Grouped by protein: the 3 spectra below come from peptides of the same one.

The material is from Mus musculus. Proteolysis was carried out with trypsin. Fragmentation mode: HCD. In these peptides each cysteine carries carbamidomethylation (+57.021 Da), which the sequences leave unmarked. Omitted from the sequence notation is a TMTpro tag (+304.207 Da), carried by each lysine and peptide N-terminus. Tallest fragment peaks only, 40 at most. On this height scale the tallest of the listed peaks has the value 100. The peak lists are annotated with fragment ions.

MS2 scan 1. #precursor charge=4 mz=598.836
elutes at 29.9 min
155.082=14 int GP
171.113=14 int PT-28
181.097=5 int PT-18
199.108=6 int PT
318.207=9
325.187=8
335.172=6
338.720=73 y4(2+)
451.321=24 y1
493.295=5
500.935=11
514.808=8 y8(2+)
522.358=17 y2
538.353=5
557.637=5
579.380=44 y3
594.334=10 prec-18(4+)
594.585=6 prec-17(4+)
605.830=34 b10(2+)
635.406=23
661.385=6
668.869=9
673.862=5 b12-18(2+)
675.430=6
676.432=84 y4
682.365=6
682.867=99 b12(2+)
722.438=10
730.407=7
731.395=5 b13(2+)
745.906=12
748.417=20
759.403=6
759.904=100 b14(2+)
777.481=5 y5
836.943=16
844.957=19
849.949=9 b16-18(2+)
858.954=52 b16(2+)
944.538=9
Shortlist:
* EAGPRPPGSGPGPGPTPGAK, very high, 99%

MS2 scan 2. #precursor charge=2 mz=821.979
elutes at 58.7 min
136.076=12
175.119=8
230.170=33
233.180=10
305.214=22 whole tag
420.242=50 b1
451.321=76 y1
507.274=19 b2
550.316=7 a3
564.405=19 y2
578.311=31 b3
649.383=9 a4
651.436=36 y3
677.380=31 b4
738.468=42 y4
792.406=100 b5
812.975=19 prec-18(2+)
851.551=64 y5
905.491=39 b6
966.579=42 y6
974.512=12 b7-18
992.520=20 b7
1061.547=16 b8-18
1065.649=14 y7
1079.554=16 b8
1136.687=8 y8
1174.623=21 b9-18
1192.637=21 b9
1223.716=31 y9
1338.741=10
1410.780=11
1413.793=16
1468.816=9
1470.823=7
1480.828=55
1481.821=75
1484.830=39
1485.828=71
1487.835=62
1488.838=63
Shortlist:
* DSAVDLSSLK, very high, 99%

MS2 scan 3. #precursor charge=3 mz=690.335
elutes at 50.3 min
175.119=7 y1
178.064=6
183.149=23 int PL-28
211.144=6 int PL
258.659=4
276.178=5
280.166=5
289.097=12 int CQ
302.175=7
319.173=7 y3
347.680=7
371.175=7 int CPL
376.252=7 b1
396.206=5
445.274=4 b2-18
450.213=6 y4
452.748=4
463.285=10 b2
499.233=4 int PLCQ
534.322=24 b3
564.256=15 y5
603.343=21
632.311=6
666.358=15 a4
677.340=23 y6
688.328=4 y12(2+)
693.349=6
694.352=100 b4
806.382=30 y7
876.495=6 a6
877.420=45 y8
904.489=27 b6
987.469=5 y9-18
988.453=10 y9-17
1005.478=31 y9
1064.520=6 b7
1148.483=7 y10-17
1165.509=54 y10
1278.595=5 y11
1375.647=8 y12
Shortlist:
* ASACPLCQAELNMGSR, very high, 99%

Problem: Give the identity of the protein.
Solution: Protein bassoon (Bsn, O88737).